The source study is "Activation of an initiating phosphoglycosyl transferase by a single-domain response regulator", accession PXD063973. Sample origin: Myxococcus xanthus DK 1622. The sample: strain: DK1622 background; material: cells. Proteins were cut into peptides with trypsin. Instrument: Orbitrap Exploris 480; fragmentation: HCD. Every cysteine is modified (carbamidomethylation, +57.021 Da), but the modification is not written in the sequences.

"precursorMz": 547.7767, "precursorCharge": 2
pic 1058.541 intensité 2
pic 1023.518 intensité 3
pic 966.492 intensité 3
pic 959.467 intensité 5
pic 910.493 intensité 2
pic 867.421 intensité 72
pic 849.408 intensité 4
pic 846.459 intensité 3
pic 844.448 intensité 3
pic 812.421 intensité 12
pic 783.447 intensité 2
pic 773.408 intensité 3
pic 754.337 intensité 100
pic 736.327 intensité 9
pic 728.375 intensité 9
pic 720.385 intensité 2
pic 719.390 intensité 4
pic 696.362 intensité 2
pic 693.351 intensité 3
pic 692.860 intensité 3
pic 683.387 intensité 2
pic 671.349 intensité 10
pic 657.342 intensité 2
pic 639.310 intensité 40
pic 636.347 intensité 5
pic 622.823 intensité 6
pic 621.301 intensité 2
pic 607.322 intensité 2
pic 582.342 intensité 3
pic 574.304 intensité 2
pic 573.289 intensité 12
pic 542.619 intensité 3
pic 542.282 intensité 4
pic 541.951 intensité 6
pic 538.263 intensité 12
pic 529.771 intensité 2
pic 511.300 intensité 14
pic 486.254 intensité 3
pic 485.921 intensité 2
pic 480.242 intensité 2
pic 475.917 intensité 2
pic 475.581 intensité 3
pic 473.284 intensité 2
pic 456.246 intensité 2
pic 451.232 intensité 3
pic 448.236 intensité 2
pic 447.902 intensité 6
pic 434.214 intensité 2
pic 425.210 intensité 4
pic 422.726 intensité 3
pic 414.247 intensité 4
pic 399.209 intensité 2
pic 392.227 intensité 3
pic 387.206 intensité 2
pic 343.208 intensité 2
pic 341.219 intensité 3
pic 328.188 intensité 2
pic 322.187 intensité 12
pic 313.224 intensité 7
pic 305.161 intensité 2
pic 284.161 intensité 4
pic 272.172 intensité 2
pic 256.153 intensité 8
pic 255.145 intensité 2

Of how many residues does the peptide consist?
10 residues long.

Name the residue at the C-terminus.
That is arginine (R).

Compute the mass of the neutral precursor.
That works out to 1093.539 Da: (m/z − 1.00728) × 2.

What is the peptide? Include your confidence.
AGVIDTSEFR
Estimated confidence: 0.99

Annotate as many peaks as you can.
305.16 y2-NH3, 313.22 a4, 322.19 y2, 328.19 int VID, 341.22 b4, 425.21 y7-H2O^2, 434.21 y7^2, 451.23 y3, 456.25 b5, 538.26 y4, 621.30 y5-H2O, 639.31 y5, 736.33 y6-H2O, 754.34 y6, 849.41 y7-H2O, 867.42 y7, 966.49 y8, 1023.52 y9
Probably co-isolated: RGQGPETTIVHHAAPAPVAASVGVEYTAPAAPR/6 at m/z 547.29, with 272.17 y2, 343.21 y3, 399.21 b4, 414.25 y4, 511.30 y5, 683.39 y7